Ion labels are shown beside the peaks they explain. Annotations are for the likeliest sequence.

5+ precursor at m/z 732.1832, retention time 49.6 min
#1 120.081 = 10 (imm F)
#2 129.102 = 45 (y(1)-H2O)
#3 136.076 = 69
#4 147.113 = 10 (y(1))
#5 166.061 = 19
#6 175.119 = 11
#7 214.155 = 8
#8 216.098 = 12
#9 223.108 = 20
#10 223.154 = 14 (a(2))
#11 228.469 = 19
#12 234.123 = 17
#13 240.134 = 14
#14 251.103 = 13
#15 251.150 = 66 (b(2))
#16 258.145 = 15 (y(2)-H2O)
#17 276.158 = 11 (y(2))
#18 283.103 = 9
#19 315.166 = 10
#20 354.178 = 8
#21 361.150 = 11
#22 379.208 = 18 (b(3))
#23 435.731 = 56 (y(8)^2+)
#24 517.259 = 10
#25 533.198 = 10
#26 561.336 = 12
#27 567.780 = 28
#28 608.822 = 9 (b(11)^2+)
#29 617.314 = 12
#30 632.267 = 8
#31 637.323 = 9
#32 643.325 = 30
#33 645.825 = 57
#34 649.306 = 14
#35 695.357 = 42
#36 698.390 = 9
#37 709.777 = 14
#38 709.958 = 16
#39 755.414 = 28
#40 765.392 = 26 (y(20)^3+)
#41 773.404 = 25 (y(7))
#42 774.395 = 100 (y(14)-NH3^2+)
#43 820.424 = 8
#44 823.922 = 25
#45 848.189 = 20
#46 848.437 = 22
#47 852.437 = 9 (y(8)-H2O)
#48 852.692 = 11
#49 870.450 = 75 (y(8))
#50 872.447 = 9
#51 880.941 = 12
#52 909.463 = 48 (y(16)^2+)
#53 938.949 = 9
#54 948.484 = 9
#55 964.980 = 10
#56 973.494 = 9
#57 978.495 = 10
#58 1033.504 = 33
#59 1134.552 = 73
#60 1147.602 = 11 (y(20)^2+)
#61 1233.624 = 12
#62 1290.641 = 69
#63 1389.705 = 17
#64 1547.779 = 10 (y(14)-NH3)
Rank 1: LHQITSQLSHAFPELHPRPNPEEKPPASLEEK
Estimated probability: 90%
Competing matches: none
Bonds covered: 9 of 31
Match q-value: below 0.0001
From protein: Zinc finger protein 536 (ZNF536, O15090)
Position in protein: 36-67
Taxon: Homo sapiens
Neutral mass: 3655.880 Da

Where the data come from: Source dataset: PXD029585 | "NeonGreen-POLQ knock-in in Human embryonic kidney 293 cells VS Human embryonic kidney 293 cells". Organism: Homo sapiens. The sample: strain: HEK-293T; material: nuclear extract; extract: mNeonGreen-Trap immunoprecipitation. Protease used: trypsin. The peptide ions were fragmented by HCD; the mass spectrometer was Orbitrap Exploris 480.